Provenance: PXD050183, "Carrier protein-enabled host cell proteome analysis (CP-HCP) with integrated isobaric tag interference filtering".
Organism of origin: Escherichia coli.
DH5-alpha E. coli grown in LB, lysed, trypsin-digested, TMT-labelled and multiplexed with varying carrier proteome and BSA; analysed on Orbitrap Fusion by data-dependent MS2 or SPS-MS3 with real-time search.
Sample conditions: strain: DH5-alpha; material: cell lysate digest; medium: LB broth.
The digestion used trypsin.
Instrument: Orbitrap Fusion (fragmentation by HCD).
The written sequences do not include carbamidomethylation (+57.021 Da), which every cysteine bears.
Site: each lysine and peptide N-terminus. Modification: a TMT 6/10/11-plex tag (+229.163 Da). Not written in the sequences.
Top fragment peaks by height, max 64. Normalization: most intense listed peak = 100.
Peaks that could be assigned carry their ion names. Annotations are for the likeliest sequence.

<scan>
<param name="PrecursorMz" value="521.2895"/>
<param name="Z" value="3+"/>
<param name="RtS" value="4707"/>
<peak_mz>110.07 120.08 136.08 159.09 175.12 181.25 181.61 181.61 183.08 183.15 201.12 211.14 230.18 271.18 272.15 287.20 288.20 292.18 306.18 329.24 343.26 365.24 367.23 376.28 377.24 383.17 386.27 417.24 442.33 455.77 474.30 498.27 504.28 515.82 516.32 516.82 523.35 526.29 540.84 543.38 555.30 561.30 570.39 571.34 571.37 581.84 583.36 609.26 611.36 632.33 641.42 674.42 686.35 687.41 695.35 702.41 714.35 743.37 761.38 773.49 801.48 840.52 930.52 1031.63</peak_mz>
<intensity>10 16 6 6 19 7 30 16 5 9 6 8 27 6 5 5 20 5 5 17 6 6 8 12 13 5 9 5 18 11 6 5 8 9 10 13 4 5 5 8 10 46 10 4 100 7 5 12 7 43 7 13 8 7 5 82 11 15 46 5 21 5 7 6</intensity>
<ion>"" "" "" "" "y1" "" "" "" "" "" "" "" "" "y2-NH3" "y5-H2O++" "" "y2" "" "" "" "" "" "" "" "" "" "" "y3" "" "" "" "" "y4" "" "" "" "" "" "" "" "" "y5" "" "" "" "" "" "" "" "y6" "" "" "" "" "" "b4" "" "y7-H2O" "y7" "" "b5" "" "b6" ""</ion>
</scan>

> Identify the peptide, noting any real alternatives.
{"VLEMVEAGSELR": "very strong"}

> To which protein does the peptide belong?
2-amino-3-ketobutyrate coenzyme A ligase (kbl, P0AB78), residues 288 to 299.